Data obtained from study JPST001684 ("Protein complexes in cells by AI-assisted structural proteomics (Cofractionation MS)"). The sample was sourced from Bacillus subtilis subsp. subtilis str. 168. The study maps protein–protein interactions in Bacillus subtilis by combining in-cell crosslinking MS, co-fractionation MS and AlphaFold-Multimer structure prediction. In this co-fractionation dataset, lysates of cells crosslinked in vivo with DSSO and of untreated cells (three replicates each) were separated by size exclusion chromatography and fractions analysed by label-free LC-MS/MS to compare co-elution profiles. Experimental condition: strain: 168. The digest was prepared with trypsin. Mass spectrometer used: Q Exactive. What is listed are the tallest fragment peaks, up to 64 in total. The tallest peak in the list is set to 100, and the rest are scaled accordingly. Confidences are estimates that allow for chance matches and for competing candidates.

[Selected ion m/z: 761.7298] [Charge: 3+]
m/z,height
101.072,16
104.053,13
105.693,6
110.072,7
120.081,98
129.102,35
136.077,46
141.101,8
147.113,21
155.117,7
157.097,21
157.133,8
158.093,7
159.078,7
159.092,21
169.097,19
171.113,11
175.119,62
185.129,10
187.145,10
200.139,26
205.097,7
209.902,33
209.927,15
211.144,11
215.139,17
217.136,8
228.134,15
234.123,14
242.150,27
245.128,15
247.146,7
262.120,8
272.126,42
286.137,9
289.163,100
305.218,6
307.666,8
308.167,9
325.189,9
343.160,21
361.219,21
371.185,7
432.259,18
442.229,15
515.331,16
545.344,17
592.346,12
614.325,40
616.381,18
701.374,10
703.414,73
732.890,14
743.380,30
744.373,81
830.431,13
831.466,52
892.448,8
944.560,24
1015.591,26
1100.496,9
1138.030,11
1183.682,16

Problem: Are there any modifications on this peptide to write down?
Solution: No modifications to list.

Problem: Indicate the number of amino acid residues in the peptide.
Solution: 23 amino acid residues.

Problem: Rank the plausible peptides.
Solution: GVDVAWETAGNPAALQSALASVR (0.99)

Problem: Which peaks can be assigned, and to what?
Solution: {"immonium Q": 101.072, "a2": 129.102, "b2": 157.097, "y1-NH3": 158.093, "immonium W": 159.092, "y1": 175.119, "b3": 272.126, "y3": 361.219, "y4": 432.259, "b5": 442.229, "y5": 545.344, "y12++": 592.346, "y6": 616.381, "y7": 703.414, "y8": 831.466, "y9": 944.560, "y10": 1015.591, "b11": 1100.496, "y12": 1183.682}